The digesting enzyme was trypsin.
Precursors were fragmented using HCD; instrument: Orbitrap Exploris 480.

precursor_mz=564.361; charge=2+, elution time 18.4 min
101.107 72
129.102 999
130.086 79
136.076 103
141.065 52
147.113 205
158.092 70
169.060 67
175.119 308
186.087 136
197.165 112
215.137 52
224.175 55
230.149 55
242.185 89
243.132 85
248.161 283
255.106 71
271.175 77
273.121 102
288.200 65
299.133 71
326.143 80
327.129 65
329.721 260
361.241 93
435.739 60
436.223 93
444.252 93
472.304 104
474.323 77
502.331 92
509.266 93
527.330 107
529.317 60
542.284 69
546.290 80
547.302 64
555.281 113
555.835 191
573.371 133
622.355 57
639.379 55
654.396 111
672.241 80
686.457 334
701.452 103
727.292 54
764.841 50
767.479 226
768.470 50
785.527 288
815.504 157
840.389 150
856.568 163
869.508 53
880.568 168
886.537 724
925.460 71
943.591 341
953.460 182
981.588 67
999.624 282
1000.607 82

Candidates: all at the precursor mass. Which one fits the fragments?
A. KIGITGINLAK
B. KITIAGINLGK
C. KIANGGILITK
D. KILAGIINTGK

KIANGGILITK (C). Count of matched b and y ions: 4 for A, 4 for B, 12 for C and 4 for D.

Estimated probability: 99%
Peak identities: 147.113 y1 | 248.161 y2 | 361.241 y3 | 474.323 y4 | 701.452 y7 | 815.504 y8 | 886.537 y9 | 999.624 y10 | 242.185 b2 | 654.396 b7 | 767.479 b8 | 880.568 b9 | 129.102 y1-H2O | 130.086 y1-NH3 | 230.149 y2-H2O | 869.508 y9-NH3 | 224.175 b2-H2O | 101.107 a1
Looks chimeric with: ANSAVLNALKK/2 at m/z 564.84, with 186.087 b2 | 273.121 b3 | 573.371 y5 | 686.457 y6 | 785.527 y7 | 856.568 y8 | 943.591 y9